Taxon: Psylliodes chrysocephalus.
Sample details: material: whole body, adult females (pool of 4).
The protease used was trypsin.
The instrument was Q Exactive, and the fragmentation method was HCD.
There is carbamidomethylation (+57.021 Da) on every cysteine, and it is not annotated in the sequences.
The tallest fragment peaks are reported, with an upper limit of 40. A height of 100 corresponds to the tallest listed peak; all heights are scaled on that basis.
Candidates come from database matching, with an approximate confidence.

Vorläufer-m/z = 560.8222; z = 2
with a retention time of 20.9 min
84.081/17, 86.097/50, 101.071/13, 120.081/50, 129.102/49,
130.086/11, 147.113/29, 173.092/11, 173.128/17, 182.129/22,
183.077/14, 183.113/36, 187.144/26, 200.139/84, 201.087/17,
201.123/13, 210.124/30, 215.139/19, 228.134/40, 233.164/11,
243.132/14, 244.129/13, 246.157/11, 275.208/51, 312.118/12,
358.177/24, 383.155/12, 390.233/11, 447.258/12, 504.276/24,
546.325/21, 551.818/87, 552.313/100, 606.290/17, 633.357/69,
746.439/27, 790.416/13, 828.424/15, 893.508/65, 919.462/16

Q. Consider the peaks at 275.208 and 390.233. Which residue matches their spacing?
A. The difference is 115.025, which corresponds to aspartate (D), residue mass 115.027.

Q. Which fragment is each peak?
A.
imm K-NH3	84.081
imm L/I	86.097
a1	101.071
imm F	120.081
y1-H2O	129.102
y1-NH3	130.086
y1	147.113
int(LS-CO)	173.128
int(LS-H2O)	183.113
a2	200.139
int(LS)	201.123
b2-H2O	210.124
b2	228.134
int(DK)	244.129
y2	275.208
b3-NH3	358.177
y3	390.233
y8++	447.258
y5	546.325
precursor-H2O++	551.818
precursor-NH3++	552.313
y6	633.357
y7	746.439
b8-H2O	828.424
y8	893.508

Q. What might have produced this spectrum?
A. QVFLSGVDKK (very high)